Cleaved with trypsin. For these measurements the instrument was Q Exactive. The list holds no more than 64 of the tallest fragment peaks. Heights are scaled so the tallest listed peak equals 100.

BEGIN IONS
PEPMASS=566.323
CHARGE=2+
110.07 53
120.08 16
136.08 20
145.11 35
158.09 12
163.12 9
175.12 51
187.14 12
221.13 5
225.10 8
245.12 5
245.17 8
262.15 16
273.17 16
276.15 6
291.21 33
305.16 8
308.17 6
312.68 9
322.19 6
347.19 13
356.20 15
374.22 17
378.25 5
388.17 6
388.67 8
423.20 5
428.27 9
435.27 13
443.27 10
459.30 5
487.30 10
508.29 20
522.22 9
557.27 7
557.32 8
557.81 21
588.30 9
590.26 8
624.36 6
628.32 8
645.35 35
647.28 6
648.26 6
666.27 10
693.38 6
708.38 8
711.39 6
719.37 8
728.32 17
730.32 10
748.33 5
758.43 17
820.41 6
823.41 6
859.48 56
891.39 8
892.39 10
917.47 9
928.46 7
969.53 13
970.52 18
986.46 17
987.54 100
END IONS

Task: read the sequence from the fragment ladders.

The precursor at m/z 566.323 with charge 2+ has a neutral mass of 1130.631 Da.

The y series is read from the C-terminus and starts from water plus a proton (19.018):
y1 175.12: +156.10 = R
y2 322.19: +147.07 = F
y4 508.29: +186.10 = a gap that fits S + V (order open)
y5 645.35: +137.06 = H
y6 758.43: +113.08 = L/I
y7 859.48: +101.05 = T
Taking the last y ion from MH+ leaves 272.16 = Q with the terminal +144.10

b series from the N-terminal end, starting value H+ (1.007):
b1 273.17: +272.16 = Q with the terminal +144.10
b2 374.22: +101.05 = T
b3 487.30: +113.08 = L/I
b4 624.36: +137.06 = H
b5 711.39: +87.03 = S
Last b -> MH+ - H2O (whole peptide): 402.24 = a stretch that the mass alone does not identify

Given the precursor mass, the b ion at 711.39 and the y ion at 322.19 break bonds that are 99.07 apart: V

For the matched peptide, [iTRAQ4plex]-QTIHSVFR, the calculated mass is 1130.632 Da. The ladders do not distinguish L from I.

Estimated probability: 99%
Fragment matches: y1+ = 175.12, y2+ = 322.19, y4+ = 508.29, y5+ = 645.35, y6+ = 758.43, y7+ = 859.48, b1+ = 273.17, b2+ = 374.22, b3+ = 487.30, b4+ = 624.36, b4++ = 312.68, b5+ = 711.39, b5++ = 356.20, y1-NH3+ = 158.09, y2-NH3+ = 305.16, y5-NH3+ = 628.32, b5-H2O+ = 693.38, b5-H2O++ = 347.19, a1+ = 245.17, a3+ = 459.30, precursor-H2O++ = 557.32, precursor-NH3++ = 557.81, int(HS) = 225.10, immonium H = 110.07, immonium F = 120.08, intact tag = 145.11